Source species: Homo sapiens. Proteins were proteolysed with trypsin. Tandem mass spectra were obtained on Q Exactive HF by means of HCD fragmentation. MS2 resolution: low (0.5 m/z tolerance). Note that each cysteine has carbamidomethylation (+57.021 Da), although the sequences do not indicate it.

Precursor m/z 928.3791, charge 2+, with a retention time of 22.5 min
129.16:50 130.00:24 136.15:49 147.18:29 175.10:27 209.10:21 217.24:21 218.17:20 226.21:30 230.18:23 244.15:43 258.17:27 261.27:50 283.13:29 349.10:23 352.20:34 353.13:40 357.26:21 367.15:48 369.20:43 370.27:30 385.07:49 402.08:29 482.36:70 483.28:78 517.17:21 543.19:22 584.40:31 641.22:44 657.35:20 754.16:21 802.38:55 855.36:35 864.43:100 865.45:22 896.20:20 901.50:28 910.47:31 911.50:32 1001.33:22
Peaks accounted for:
147.18 y1 +K
261.27 y2 +N
584.40 y4 +CY
641.22 y5 +G
754.16 y6 +L
385.07 b3 +CSH
802.38 b6 +CQE
1001.33 b9 +AGA
129.16 y1-H2O
230.18 b2-H2O
367.15 b3-H2O
357.26 a3
517.17 a4
855.36 y7 or b7-H2O
136.15 immonium Y
Peptide: CSHCQEAGATLGCYNK
Confidence: confident, 99%
Chemical formula: C73H114N24O27S3
Calculated mass: 1854.7447 Da
Intensity explained: 39%
Bonds covered: 8 of 15
Protein: Transcription factor 20 (TCF20, Q9UGU0)
Neutral mass: 1854.744 Da
Stretches of unproven order: C1-H3, C4-E6, A7-A9, C13-Y14